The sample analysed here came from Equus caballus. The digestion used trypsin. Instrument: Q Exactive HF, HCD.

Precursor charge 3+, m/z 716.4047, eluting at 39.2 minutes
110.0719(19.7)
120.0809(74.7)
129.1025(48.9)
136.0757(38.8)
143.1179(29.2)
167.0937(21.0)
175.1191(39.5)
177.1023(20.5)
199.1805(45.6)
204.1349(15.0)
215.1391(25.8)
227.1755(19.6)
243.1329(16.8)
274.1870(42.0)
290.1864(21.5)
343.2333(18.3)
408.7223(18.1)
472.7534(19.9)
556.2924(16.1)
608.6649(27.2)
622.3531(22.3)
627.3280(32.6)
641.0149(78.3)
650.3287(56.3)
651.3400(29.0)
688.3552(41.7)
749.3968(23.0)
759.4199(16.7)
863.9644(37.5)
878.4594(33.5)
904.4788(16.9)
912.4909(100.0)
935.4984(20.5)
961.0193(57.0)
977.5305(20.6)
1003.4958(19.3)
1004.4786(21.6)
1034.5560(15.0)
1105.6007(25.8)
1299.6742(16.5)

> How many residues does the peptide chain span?
19 residues.

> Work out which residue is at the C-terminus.
Arginine, written R.

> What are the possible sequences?
#1 IIPPGSGIIH[Carbamidomethyl]QVNLEYLAR - strong, 90%

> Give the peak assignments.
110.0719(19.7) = imm. H
120.0809(74.7) = none
129.1025(48.9) = none
136.0757(38.8) = imm. Y
143.1179(29.2) = none
167.0937(21.0) = none
175.1191(39.5) = y1
177.1023(20.5) = none
199.1805(45.6) = a2
204.1349(15.0) = none
215.1391(25.8) = internal LE-CO
227.1755(19.6) = b2
243.1329(16.8) = internal LE
274.1870(42.0) = none
290.1864(21.5) = none
343.2333(18.3) = none
408.7223(18.1) = none
472.7534(19.9) = none
556.2924(16.1) = none
608.6649(27.2) = y16+++
622.3531(22.3) = b7
627.3280(32.6) = none
641.0149(78.3) = y17+++
650.3287(56.3) = none
651.3400(29.0) = y5
688.3552(41.7) = none
749.3968(23.0) = none
759.4199(16.7) = none
863.9644(37.5) = y15++
878.4594(33.5) = y7
904.4788(16.9) = none
912.4909(100.0) = y16++
935.4984(20.5) = none
961.0193(57.0) = y17++
977.5305(20.6) = y8
1003.4958(19.3) = none
1004.4786(21.6) = none
1034.5560(15.0) = none
1105.6007(25.8) = y9
1299.6742(16.5) = y10